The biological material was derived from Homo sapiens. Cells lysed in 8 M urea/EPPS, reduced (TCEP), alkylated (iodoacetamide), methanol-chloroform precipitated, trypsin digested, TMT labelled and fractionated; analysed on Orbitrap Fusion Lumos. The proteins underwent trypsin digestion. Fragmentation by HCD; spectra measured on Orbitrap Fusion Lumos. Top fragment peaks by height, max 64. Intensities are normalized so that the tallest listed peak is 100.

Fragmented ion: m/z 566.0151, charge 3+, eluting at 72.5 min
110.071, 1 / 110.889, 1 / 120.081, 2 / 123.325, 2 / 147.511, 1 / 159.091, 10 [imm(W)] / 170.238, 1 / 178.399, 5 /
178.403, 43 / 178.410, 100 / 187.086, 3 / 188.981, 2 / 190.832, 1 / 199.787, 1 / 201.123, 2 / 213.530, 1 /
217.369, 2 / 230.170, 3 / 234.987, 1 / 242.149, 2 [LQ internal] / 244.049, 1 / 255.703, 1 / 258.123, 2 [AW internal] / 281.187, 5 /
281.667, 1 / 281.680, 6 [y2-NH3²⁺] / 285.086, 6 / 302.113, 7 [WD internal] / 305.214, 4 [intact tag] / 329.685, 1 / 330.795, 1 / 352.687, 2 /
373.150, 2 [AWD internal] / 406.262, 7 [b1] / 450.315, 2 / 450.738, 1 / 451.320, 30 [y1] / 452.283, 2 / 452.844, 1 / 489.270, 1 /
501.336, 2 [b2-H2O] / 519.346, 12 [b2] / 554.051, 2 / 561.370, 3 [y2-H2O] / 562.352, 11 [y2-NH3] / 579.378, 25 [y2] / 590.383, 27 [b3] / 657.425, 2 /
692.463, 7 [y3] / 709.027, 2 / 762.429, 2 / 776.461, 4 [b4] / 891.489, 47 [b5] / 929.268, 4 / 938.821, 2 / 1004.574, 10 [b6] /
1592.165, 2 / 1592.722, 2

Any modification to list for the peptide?
Yes, it bears a TMTpro tag on the N-terminus and a TMTpro tag on K9.

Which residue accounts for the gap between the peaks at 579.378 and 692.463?
The gap equals 113.085 and corresponds to leucine or isoleucine (L/I), which has a residue mass of 113.084.

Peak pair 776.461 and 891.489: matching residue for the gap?
Measured gap 115.028 versus residue mass 115.027: a match to aspartate (D).

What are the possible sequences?
[TMTpro]-TIAWDLLQK[TMTpro] (prob. 0.99)

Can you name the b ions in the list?
b1, b2, b3, b4, b5 and b6.

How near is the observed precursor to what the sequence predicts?
The mass error is +1.1 ppm, as the calculated m/z is 566.0145.

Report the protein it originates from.
Ubiquitin carboxyl-terminal hydrolase 31 (USP31, Q70CQ4), residues 484 to 492.